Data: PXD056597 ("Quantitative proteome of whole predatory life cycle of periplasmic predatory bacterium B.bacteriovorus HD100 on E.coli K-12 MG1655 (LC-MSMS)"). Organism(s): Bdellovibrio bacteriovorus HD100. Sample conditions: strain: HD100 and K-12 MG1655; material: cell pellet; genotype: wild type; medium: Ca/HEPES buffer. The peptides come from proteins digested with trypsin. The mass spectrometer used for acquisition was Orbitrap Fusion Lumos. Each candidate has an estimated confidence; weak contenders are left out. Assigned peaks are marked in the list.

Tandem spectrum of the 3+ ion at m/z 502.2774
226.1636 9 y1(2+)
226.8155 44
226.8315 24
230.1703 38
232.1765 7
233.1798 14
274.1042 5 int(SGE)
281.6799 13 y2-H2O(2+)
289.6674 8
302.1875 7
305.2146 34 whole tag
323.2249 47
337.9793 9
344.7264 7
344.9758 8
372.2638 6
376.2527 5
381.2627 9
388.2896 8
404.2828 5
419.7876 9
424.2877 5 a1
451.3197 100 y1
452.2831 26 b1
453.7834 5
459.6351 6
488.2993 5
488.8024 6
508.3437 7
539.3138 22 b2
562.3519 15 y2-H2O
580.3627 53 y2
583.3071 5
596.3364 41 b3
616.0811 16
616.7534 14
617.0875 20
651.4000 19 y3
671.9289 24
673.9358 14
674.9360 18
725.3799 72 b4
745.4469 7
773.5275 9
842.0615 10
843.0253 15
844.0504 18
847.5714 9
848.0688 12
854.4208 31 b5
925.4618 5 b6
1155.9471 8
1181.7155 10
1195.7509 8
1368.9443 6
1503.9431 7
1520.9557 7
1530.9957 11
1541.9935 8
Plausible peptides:
1. (tmtpro)-FSGEEAEK(tmtpro) 0.99
PTMs: a TMTpro tag on the N-terminus and a TMTpro tag on K8; Precursor error: +2.5 ppm; Neutral mass: 1503.810 Da; Order not fixed by the main ion series: none